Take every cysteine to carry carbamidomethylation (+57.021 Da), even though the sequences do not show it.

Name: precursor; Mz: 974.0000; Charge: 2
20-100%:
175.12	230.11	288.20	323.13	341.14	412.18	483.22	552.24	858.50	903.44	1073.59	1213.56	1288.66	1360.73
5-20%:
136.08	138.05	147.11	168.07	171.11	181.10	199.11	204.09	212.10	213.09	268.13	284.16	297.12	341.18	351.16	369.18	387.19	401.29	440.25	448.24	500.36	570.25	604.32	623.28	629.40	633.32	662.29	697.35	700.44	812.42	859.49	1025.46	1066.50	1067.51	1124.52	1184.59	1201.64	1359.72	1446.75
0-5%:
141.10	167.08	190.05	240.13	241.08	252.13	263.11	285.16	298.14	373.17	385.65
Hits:
#1 QTQAASASQGSASAAEVLLR at M+1 [0.90]
Modifications: none
Elemental formula: C79H136N26O31
Calculated monoisotopic mass: 1944.9865 Da
Share of listed intensity explained: 50%
Bonds covered: 12 of 19
Source protein: BOS complex subunit NCLN (NCLN, Q969V3)
Precursor neutral mass: 1945.985 Da (M+1 peak)
Residues whose order the peaks leave open: Q1-T2, Q3-A5, A7-S8, G10-A12, S13-A14
Assignments:
175.12 → y1
212.10 → b2-H2O
213.09 → b2-NH3
230.11 → b2
288.20 → y2
341.14 → b3-NH3
401.29 → y3
412.18 → b4-NH3
483.22 → b5-NH3
500.36 → y4
570.25 → b6-NH3
629.40 → y5
700.44 → y6
858.50 → y8
1073.59 → y11
1201.64 → y12
1359.72 → y14
1360.73 → y14 iso1
1446.75 → y15

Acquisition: The origin of the sample is Homo sapiens. Experimental condition: material: eutopic endometrial stromal cells; clinical group: control (no endometriosis); method: SILAC spike-in standard, Q Exactive LC-MS/MS. Protein digestion was performed with trypsin. Fragmented by HCD.